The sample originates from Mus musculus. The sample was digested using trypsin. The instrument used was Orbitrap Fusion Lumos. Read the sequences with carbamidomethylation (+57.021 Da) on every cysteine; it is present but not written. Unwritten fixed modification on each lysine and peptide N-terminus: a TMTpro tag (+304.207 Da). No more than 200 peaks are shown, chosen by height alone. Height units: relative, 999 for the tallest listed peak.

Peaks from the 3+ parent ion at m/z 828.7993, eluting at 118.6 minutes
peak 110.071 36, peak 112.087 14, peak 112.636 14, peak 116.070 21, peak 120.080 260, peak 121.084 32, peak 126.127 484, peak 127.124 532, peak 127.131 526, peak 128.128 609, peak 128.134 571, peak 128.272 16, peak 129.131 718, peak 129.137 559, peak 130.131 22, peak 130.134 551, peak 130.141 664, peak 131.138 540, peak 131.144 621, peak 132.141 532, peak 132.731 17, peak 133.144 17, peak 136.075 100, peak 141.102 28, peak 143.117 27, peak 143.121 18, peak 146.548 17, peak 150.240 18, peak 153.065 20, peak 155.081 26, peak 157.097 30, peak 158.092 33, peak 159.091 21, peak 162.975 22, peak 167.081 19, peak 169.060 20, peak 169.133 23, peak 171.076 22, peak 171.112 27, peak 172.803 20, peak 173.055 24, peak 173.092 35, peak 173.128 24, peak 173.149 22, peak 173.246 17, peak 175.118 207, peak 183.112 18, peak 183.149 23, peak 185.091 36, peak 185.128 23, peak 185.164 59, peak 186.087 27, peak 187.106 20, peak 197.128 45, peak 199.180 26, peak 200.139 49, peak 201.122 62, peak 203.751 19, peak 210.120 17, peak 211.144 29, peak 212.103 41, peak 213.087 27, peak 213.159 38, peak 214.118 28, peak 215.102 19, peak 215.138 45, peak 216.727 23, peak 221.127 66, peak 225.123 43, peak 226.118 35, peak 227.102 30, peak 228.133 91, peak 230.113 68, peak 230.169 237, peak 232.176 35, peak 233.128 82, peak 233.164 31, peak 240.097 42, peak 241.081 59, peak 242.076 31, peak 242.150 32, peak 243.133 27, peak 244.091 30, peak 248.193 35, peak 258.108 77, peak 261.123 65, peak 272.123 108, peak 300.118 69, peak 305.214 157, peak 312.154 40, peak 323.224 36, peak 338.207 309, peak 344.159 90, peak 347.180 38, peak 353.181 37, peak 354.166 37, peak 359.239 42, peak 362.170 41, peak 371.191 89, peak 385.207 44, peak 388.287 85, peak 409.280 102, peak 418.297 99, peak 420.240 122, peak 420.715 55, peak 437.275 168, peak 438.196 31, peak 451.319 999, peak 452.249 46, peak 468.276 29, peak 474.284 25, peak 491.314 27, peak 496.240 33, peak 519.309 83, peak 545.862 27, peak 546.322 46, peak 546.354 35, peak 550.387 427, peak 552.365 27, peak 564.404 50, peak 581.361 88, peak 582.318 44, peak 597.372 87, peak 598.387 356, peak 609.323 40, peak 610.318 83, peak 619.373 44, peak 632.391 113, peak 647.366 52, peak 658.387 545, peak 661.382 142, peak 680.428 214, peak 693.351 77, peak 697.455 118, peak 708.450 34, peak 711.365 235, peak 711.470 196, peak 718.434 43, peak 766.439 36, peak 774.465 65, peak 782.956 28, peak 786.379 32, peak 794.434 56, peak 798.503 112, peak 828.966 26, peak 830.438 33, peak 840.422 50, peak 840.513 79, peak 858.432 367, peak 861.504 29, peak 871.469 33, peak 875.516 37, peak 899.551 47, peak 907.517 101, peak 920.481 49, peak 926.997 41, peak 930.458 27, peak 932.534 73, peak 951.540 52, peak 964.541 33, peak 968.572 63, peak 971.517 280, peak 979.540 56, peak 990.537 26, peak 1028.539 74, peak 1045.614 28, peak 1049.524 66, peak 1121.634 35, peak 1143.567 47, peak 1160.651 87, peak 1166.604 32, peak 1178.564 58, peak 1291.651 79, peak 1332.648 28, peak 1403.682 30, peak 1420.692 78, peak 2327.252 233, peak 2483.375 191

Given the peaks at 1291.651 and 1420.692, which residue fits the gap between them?
Gap: 129.041 | Match: glutamate (E) | Residue mass: 129.043

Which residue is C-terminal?
Arginine [R].

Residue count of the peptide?
The peptide is 16 residues long.

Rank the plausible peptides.
DVIKEIEEFDGLEALR
Estimated confidence: high

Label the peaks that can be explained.
129.131 is reporter; 130.141 is reporter; 131.144 is reporter; 128.128 is reporter; 128.134 is reporter; 129.137 is reporter; 130.134 is reporter; 658.387 is y6; 131.138 is reporter; 127.124 is reporter; 132.141 is reporter; 127.131 is reporter; 126.127 is reporter; 120.080 is immonium F; 175.118 is y1; 305.214 is tag ion; 420.240 is b1; 632.391 is b3; 597.372 is b5^2+; 519.309 is b2; 1291.651 is y11; 1420.692 is y12; 1049.524 is y9; 1178.564 is y10; 920.481 is y8; 718.434 is b7^2+; 359.239 is y3; 926.997 is y13^2+; 158.092 is y1-NH3; 121.084 is immonium F iso1; 782.956 is b8^2+; 491.314 is a2; 990.537 is b12-NH3^2+; 130.131 is reporter; 133.144 is reporter; 112.087 is immonium R-NH3

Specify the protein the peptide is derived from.
Ran GTPase-activating protein 1 (Rangap1, P46061), residues 40 to 55.